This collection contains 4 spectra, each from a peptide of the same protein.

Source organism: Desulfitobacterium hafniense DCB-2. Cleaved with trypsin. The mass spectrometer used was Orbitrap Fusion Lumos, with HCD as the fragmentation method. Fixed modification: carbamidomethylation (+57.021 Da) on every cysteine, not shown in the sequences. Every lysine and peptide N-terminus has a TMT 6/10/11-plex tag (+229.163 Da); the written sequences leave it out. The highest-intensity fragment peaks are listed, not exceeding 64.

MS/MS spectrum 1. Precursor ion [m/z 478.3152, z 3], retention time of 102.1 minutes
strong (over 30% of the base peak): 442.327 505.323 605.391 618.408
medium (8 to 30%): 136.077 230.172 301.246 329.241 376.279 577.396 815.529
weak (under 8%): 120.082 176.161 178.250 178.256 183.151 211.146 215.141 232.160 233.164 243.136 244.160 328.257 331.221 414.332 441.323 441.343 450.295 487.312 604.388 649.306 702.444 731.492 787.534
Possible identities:
1) VLYPIIEK (secure)
Assigned peaks:
| m/z | ion |
|---|---|
| 376.279 | y1 |
| 505.323 | y2 |
| 618.408 | y3 |
| 731.492 | y4 |
| 329.241 | b1 |
| 442.327 | b2 |
| 605.391 | b3 |
| 702.444 | b4 |
| 815.529 | b5 |
| 487.312 | y2-H2O |
| 244.160 | y2-H2O++ |
| 301.246 | a1 |
| 414.332 | a2 |
| 577.396 | a3 |
| 787.534 | a5 |
| 183.151 | internal PI-CO |
| 211.146 | internal PI |
| 215.141 | internal IE-CO |
| 243.136 | internal IE |
| 136.077 | Y immonium |
| 230.172 | tag ion |

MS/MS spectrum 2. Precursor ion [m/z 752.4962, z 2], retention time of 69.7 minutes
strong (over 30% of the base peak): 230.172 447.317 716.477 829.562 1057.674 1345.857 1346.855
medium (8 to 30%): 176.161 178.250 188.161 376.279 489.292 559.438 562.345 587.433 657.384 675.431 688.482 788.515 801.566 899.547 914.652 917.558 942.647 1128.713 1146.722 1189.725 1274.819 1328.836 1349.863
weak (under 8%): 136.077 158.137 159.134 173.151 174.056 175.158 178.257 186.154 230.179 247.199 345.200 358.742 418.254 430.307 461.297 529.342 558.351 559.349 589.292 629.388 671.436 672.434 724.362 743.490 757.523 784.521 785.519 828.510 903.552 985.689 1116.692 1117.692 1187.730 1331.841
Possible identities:
1) KELIDAK (secure)
Assigned peaks:
| m/z | ion |
|---|---|
| 376.279 | y1 |
| 447.317 | y2 |
| 562.345 | y3 |
| 675.431 | y4 |
| 788.515 | y5 |
| 917.558 | y6 |
| 587.433 | b1 |
| 716.477 | b2 |
| 829.562 | b3 |
| 942.647 | b4 |
| 1057.674 | b5 |
| 529.342 | b5++ |
| 1128.713 | b6 |
| 899.547 | y6-H2O |
| 559.438 | a1 |
| 688.482 | a2 |
| 801.566 | a3 |
| 914.652 | a4 |
| 743.490 | precursor-H2O++ |
| 230.172 | tag ion |

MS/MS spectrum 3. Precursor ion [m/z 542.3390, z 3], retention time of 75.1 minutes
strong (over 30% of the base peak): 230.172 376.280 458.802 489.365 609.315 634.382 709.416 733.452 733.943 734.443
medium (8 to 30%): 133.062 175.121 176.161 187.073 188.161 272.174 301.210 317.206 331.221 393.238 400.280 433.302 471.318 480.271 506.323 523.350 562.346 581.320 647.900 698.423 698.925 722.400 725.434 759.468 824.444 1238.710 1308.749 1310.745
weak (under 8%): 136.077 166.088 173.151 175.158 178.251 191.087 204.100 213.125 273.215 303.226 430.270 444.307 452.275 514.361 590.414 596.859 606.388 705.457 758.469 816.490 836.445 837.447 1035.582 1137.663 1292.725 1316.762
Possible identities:
1) TLKDFEGK (secure)
Assigned peaks:
| m/z | ion |
|---|---|
| 376.280 | y1 |
| 433.302 | y2 |
| 562.346 | y3 |
| 709.416 | y4 |
| 824.444 | y5 |
| 647.900 | y7++ |
| 331.221 | b1 |
| 444.307 | b2 |
| 458.802 | b4++ |
| 596.859 | b6++ |
| 303.226 | a1 |
| 733.452 | internal LKDF |
| 230.172 | tag ion |

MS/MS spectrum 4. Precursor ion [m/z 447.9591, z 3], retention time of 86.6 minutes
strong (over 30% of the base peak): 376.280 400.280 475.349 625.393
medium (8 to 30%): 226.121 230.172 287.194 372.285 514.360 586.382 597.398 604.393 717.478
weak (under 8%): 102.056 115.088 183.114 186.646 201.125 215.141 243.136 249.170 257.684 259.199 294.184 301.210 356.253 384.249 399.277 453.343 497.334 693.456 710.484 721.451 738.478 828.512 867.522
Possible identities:
1) GIPQIEVK (secure)
Assigned peaks:
| m/z | ion |
|---|---|
| 376.280 | y1 |
| 475.349 | y2 |
| 604.393 | y3 |
| 717.478 | y4 |
| 287.194 | b1 |
| 400.280 | b2 |
| 497.334 | b3 |
| 625.393 | b4 |
| 738.478 | b5 |
| 867.522 | b6 |
| 586.382 | y3-H2O |
| 294.184 | y3-NH3++ |
| 828.512 | y5-NH3 |
| 721.451 | b5-NH3 |
| 259.199 | a1 |
| 372.285 | a2 |
| 597.398 | a4 |
| 710.484 | a5 |
| 215.141 | internal IE-CO |
| 226.121 | internal PQ |
| 243.136 | internal IE |
| 102.056 | E immonium |
| 230.172 | tag ion |

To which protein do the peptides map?
Chaperone protein DnaK (dnaK, B8FUN4).

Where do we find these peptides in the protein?
GIPQIEVK (439-446), KELIDAK (501-507), TLKDFEGK (520-527), VLYPIIEK (565-572).

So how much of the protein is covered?
Coverage = 31/614 residues = 5%.